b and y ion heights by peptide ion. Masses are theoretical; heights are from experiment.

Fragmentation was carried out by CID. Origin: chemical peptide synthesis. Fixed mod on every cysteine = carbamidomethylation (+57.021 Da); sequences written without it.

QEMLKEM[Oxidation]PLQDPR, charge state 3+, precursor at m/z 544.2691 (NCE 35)
<175.12, 4> y1
<194.10, 1> y3^2
<258.11, 2> b2
<258.13, 2> y4^2
<272.17, 100> y2
<363.20, 5> y6^2
<380.19, 1> b6^2
<387.20, 2> y3
<389.15, 1> b3
<436.72, 1> y7^2
<453.71, 1> b7^2
<501.24, 3> y8^2
<502.23, 2> b4
<515.26, 17> y4
<558.78, 2> b9^2
<565.29, 7> y9^2
<621.83, 5> y10^2
<622.80, 2> b10^2
<628.34, 1> y5
<630.33, 1> b5
<680.32, 95> b11^2
<687.35, 8> y11^2
<725.39, 6> y6
<751.87, 1> y12^2
<759.37, 1> b6
<872.43, 1> y7
<906.41, 2> b7
<1001.47, 1> y8
<1003.46, 1> b8
<1116.54, 1> b9
<1244.60, 1> b10

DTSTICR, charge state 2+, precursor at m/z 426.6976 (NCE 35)
<175.12, 11> y1
<217.08, 37> b2
<275.14, 6> y4^2
<304.11, 5> b3
<318.66, 8> y5^2
<335.15, 22> y2
<369.18, 12> y6^2
<405.16, 11> b4
<448.23, 29> y3
<518.25, 8> b5
<549.28, 25> y4
<636.31, 100> y5
<678.28, 7> b6
<737.36, 1> y6

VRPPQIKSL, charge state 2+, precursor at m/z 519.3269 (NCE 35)
<219.13, 17> y2
<256.18, 45> b2
<289.67, 3> b5^2
<294.69, 1> y5^2
<343.22, 1> y6^2
<346.22, 5> b6^2
<347.23, 17> y3
<353.23, 1> b3
<391.74, 1> y7^2
<410.26, 29> b7^2
<450.28, 1> b4
<453.78, 82> b8^2
<460.31, 10> y4
<469.79, 3> y8^2
<578.34, 35> b5
<588.37, 1> y5
<685.42, 1> y6
<691.42, 100> b6
<782.48, 77> y7
<819.52, 49> b7
<906.55, 2> b8
<938.58, 1> y8

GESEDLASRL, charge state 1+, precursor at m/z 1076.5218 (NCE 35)
<375.24, 3> y3
<403.15, 1> b4
<446.27, 22> y4
<518.17, 1> b5
<559.36, 100> y5
<631.26, 3> b6
<674.38, 31> y6
<702.29, 5> b7
<789.33, 2> b8
<803.43, 3> y7
<890.46, 94> y8
<945.43, 28> b9
<1019.50, 1> y9

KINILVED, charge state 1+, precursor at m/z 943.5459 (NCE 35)
<263.09, 1> y2
<356.23, 3> b3
<362.16, 1> y3
<469.31, 15> b4
<475.24, 1> y4
<582.40, 37> b5
<588.32, 1> y5
<681.47, 100> b6
<702.37, 3> y6
<810.51, 76> b7
<815.45, 2> y7

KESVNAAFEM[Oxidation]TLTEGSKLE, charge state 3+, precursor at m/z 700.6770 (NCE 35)
<258.14, 3> b2
<261.14, 7> y2
<267.15, 1> y5^2
<315.17, 1> b6^2
<345.18, 1> b3
<382.20, 1> y7^2
<389.24, 4> y3
<424.22, 3> b8^2
<444.25, 2> b4
<476.27, 3> y4
<489.26, 3> y9^2
<533.29, 13> y5
<558.29, 3> b5
<562.26, 6> b10^2
<562.78, 6> y10^2
<612.78, 7> b11^2
<627.30, 50> y11^2
<629.33, 7> b6
<662.34, 12> y6
<669.32, 30> b12^2
<700.36, 1> b7
<700.83, 1> y12^2
<719.85, 10> b13^2
<736.35, 1> y13^2
<763.38, 18> y7
<784.37, 11> b14^2
<812.88, 7> b15^2
<847.43, 12> b8
<856.40, 16> b16^2
<876.47, 2> y8
<878.43, 3> y16^2
<920.44, 75> b17^2
<976.99, 100> b18^2
<977.51, 100> y9
<986.46, 11> y18^2
<1123.51, 2> b10
<1124.55, 7> y10
<1224.56, 1> b11
<1253.59, 5> y11
<1337.64, 1> b12
<1400.66, 1> y12
<1438.69, 1> b13
<1567.73, 1> b14
<1711.78, 1> b16

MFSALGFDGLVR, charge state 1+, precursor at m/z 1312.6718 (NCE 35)
<444.29, 100> y4
<559.32, 2> y5
<706.39, 2> y6
<754.36, 1> b7
<763.41, 4> y7
<869.39, 1> b8
<876.49, 7> y8
<947.53, 7> y9
<1034.56, 8> y10
<1039.49, 2> b10
<1138.56, 5> b11
<1181.63, 5> y11

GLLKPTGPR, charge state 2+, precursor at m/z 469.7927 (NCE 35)
<171.11, 3> b2
<175.12, 1> y1
<215.62, 1> y4^2
<255.18, 1> b5^2
<264.15, 1> y5^2
<272.17, 1> y2
<284.20, 5> b3
<328.20, 8> y6^2
<329.19, 2> y3
<384.74, 9> y7^2
<412.29, 1> b4
<430.24, 2> y4
<441.28, 1> y8^2
<509.34, 2> b5
<527.29, 100> y5
<610.39, 1> b6
<655.39, 16> y6
<667.41, 1> b7
<764.47, 1> b8
<768.47, 6> y7

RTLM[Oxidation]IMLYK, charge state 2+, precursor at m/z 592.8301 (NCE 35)
<258.16, 2> b2
<259.64, 2> b4^2
<310.18, 39> y2
<316.18, 5> b5^2
<334.20, 2> y5^2
<371.24, 3> b3
<381.70, 7> b6^2
<423.26, 17> y3
<438.25, 7> b7^2
<464.26, 12> y7^2
<514.78, 15> y8^2
<518.28, 14> b4
<519.78, 11> b8^2
<554.30, 16> y4
<631.36, 22> b5
<667.38, 6> y5
<762.40, 41> b6
<814.42, 2> y6
<875.48, 100> b7
<927.50, 3> y7
<1028.55, 4> y8
<1038.55, 59> b8

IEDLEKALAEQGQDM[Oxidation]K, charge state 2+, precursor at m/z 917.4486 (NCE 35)
<294.15, 38> y2
<358.16, 22> b3
<409.18, 11> y3
<461.70, 1> y8^2
<471.24, 7> b4
<492.27, 1> b9^2
<518.24, 2> y9^2
<537.23, 6> y4
<594.26, 37> y5
<600.29, 29> b5
<617.81, 10> y11^2
<649.34, 2> b12^2
<682.33, 5> y12^2
<713.36, 3> b13^2
<722.31, 31> y6
<728.38, 18> b6
<738.87, 25> y13^2
<770.88, 6> b14^2
<796.39, 70> y14^2
<799.42, 54> b7
<844.40, 6> b15^2
<851.36, 57> y7
<860.91, 8> y15^2
<912.50, 1> b8
<922.39, 15> y8
<983.54, 52> b9
<1035.48, 65> y9
<1106.51, 83> y10
<1112.58, 47> b10
<1234.61, 45> y11
<1240.64, 26> b11
<1297.66, 8> b12
<1363.65, 14> y12
<1425.72, 15> b13
<1476.74, 1> y13
<1540.75, 100> b14
<1591.76, 2> y14
<1687.78, 2> b15

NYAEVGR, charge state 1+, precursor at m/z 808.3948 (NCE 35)
<232.14, 2> y2
<278.11, 35> b2
<331.21, 100> y3
<349.15, 47> b3
<460.25, 36> y4
<478.19, 53> b4
<531.29, 37> y5
<577.26, 40> b5
<634.28, 15> b6
<694.35, 48> y6